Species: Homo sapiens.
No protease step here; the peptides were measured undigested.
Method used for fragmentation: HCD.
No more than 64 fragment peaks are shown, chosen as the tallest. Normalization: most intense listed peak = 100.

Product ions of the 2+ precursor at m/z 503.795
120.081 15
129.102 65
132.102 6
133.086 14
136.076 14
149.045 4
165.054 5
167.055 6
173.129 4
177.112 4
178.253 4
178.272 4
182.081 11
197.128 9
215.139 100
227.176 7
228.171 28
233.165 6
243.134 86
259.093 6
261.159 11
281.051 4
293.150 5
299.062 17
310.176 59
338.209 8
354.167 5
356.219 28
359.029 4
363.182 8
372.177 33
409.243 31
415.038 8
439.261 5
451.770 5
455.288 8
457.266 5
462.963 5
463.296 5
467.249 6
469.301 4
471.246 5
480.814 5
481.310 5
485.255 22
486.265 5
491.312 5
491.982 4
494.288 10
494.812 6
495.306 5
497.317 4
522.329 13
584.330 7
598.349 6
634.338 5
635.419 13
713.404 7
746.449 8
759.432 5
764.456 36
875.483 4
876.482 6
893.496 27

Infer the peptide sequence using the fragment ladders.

Given a precursor m/z of 503.795 and a charge of 2+, the neutral mass equals 1005.575 Da.

In the y series, reading runs from the C-terminus and begins at water plus a proton (19.018):
y1 182.081: +163.063 = Y
y2 310.176: +128.095 = K
y3 409.243: +99.067 = V
y4 522.329: +113.086 = L/I
y5 635.419: +113.090 = L/I
y6 764.456: +129.037 = E
y7 893.496: +129.040 = E
Step from the final y ion to the whole peptide (MH+): 113.09 = L/I

Take a proton (1.007) as the start and read the b series from the N-terminus:
b2 243.134: +242.127 = a gap consistent with E + L/I, or K + N
b3 372.177: +129.043 = E
b4 485.255: +113.078 = L/I
b5 598.349: +113.094 = L/I
MH+ - H2O - last b ion: 390.22 = unidentified residues

Peptide: LEELIVKY | calculated mass: 1005.575 Da. The steps do not tell L from I, so the letters chosen there are not shown by the ladders.

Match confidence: 0.99
Interpreted peaks: 182.081 (y1), 310.176 (y2), 409.243 (y3), 522.329 (y4), 635.419 (y5), 764.456 (y6), 893.496 (y7), 243.134 (b2), 372.177 (b3), 485.255 (b4), 598.349 (b5), 293.150 (y2-17), 746.449 (y6-18), 875.483 (y7-18), 354.167 (b3-18), 467.249 (b4-18), 215.139 (a2), 457.266 (a4), 227.176 (int(LI)), 228.171 (int(VK)), 259.093 (int(EE)), 338.209 (int(ELI-18)), 356.219 (int(ELI)), 455.288 (int(ELIV)), 136.076 (Y immonium)